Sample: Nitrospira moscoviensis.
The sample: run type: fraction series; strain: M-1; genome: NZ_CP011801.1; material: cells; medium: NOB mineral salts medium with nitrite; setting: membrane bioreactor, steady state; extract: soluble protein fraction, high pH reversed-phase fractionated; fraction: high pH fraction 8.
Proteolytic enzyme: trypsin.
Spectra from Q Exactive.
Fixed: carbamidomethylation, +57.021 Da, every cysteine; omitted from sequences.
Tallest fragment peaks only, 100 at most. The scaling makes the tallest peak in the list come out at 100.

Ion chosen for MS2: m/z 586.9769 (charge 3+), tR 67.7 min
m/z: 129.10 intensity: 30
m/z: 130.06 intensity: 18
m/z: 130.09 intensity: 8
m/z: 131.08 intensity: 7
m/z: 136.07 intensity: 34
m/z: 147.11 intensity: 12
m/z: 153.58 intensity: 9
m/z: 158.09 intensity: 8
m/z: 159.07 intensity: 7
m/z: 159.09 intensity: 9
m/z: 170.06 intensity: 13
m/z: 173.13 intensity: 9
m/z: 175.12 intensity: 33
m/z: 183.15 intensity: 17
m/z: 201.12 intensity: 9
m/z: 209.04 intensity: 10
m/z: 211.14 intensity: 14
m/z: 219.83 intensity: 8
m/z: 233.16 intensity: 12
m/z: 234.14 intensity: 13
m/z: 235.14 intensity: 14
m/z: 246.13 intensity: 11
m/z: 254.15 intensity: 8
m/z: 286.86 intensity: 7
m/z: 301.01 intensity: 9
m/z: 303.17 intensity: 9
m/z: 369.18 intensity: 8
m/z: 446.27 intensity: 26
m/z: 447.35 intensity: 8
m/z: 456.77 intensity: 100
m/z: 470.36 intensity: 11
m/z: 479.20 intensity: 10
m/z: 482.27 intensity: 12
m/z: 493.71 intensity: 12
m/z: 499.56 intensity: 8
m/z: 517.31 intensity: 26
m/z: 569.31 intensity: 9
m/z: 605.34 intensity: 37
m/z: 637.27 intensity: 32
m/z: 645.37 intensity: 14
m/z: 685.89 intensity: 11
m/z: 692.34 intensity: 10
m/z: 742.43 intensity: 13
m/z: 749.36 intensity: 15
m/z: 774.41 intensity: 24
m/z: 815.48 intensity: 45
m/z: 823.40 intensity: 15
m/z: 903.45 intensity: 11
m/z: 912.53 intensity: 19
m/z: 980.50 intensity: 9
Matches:
1. EGTVLVGTVEEGAAGTLR (prob. 90%)
Formula: C74H127N21O28
Precursor mass error: -4.0 ppm
Share of listed intensity explained: 20%
Bond coverage: 6 of 17
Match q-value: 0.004
Protein's organism: Nitrospira moscoviensis
Residues the ladder does not order: E1-V9, G12-A13, G15-L17
What each peak is:
- y1-NH3, 158.09
- a2, 159.07
- y1, 175.12
- b4-H2O, 369.18
- y4, 446.27
- b5-H2O, 482.27
- y5, 517.31
- y7, 645.37
- y8, 774.41
- y9, 903.45